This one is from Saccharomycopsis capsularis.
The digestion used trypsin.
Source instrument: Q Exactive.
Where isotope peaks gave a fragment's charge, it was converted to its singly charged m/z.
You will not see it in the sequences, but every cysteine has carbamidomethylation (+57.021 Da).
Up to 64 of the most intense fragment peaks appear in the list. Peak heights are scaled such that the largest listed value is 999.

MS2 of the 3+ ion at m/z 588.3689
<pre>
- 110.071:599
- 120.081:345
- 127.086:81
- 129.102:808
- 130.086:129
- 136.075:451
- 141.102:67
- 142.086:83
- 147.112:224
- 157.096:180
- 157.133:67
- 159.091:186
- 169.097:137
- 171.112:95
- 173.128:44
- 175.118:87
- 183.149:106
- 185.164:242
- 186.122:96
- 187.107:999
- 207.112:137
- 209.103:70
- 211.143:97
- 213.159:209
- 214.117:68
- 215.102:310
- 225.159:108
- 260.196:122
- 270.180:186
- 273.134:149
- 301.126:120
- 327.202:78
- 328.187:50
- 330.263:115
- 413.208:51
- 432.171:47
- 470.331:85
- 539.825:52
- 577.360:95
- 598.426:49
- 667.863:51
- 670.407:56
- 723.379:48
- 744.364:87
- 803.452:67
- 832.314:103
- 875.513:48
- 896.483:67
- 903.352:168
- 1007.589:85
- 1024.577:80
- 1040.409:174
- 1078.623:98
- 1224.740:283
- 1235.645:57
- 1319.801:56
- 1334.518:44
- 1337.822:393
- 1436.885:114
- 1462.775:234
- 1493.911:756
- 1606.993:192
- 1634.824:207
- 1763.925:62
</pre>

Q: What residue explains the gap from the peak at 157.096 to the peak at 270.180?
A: Subtraction gives 113.084, which matches the residue mass of leucine or isoleucine (L/I) (113.084).

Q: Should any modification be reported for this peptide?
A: None to report.

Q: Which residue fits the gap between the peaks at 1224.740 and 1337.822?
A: Difference 113.082, in line with leucine or isoleucine (L/I) (residue mass 113.084).

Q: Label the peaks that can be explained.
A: 147.112 = y1, 260.196 = y2, 470.331 = y4, 598.426 = y5, 1224.740 = y12, 1337.822 = y13, 1436.885 = y14, 1493.911 = y15, 1606.993 = y16, 157.096 = b2, 270.180 = b3, 327.202 = b4, 130.086 = y1-NH3, 1319.801 = y13-H2O, 129.102 = a2

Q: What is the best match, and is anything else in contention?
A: GVIGVIAGGGRIDKPLLK (confidence 99%)